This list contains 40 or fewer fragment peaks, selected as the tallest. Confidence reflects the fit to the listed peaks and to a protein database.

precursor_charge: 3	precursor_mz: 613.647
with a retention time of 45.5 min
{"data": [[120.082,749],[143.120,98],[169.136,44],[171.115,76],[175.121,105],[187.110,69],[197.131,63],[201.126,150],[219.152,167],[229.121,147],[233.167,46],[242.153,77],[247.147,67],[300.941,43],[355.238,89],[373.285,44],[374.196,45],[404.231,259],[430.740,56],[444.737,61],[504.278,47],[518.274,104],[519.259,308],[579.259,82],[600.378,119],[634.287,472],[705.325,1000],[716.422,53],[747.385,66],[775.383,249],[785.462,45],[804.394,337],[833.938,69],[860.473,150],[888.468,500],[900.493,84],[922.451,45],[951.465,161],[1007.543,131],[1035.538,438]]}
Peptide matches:
- GDSYRPVIFVADDTQR	confident
Mods: none; Formula: C80H123N23O27; Monoisotopic mass: 1837.8959 Da; Matched intensity: 83%; Observed mass: 1837.919 Da; Residues whose order the peaks leave open: G1-D2, S3-R5, P6-V7, T14-Q15
Ion assignments: {"y1 +R": 175.121, "y3 +TQ": 404.231, "y4 +D": 519.259, "y5 +D": 634.287, "y6 +A": 705.325, "y7 +V": 804.394, "y8 +F": 951.465, "y14 2+": 833.938, "b5": 579.259, "b7 +PV": 775.383, "b8 +I": 888.468, "b8 2+": 444.737, "b9 +F": 1035.538, "b9 2+": 518.274, "a7": 747.385, "a8": 860.473, "a9": 1007.543, "internal-VA-CO": 143.120, "internal-PV-CO": 169.136, "internal-VA": 171.115, "internal-PV": 197.131, "internal-FV-CO": 219.152, "internal-FV": 247.147, "imm(F)": 120.082}

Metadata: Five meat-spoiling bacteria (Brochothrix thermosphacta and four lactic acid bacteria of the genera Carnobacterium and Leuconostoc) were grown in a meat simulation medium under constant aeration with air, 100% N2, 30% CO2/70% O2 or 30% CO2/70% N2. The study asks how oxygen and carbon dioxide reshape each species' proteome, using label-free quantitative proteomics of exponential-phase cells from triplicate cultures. The sample: material: bacterial cells; medium: meat simulation medium; time: exponential growth phase. Enzymatic digestion was performed using trypsin. Which instrument and fragmentation? Q Exactive HF-X and HCD.